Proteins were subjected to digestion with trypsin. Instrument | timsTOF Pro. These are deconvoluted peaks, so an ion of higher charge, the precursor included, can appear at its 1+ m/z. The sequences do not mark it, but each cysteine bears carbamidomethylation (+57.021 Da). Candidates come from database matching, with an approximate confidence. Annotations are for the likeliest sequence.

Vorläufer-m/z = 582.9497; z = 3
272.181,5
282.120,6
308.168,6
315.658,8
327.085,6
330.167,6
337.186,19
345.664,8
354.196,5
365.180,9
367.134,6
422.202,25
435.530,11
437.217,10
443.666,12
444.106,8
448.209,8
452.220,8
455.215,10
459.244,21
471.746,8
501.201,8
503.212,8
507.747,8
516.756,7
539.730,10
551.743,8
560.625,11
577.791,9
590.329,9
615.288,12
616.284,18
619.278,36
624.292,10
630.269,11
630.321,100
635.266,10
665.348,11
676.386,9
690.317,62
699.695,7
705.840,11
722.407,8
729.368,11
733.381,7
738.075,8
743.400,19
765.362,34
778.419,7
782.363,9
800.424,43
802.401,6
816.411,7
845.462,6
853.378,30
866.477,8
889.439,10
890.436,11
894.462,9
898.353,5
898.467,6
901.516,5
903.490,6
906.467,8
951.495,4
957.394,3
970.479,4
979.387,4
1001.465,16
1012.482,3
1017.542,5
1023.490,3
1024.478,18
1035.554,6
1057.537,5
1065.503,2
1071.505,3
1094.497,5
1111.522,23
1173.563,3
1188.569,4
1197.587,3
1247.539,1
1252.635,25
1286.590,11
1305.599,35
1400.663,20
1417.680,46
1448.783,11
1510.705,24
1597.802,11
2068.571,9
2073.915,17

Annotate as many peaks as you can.
459.24 [y3]; 619.28 [y4]; 690.32 [y5]; 345.66 [y5++]; 853.38 [y6]; 1023.49 [y8]; 624.29 [y10++]; 1417.68 [y12]; 330.17 [b3]; 894.46 [b9]; 1057.54 [b10]; 615.29 [y10-H2O++]; 1286.59 [y11-H2O]; 1400.66 [y12-NH3]; 765.36 [y13-NH3++]; 866.48 [a9]; 282.12 [int(GHS)]; 437.22 [int(ELGH)]

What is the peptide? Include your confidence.
SLELGHSGLYACFHR [0.99]